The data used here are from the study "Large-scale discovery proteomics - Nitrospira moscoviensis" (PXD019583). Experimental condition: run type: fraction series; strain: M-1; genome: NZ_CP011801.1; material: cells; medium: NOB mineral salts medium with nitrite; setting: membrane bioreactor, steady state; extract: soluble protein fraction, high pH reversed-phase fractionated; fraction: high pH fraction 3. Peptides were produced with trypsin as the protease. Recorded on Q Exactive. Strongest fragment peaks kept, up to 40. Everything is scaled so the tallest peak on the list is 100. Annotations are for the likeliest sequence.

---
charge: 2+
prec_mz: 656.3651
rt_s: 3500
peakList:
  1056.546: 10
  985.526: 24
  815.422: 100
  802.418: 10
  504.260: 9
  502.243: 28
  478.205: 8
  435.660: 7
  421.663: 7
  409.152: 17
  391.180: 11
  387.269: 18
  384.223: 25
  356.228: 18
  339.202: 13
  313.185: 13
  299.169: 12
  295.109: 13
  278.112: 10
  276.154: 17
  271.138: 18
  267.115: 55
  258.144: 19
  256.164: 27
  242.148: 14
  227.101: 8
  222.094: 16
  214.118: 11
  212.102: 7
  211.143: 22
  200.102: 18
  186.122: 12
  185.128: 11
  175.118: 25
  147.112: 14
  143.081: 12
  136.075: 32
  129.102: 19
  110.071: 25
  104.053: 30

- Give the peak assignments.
  y_1 175.118, y_3 387.269, y_7 815.422, y_9 985.526, b_2 143.081, b_3 256.164, b_5 384.223, a_5 356.228, internal-LAG 242.148, internal-ALAG 313.185, internal-AGIP 339.202

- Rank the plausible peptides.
  AALAGIPSEDIVR
Assignment confidence: 99%

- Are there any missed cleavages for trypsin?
  Zero missed sites.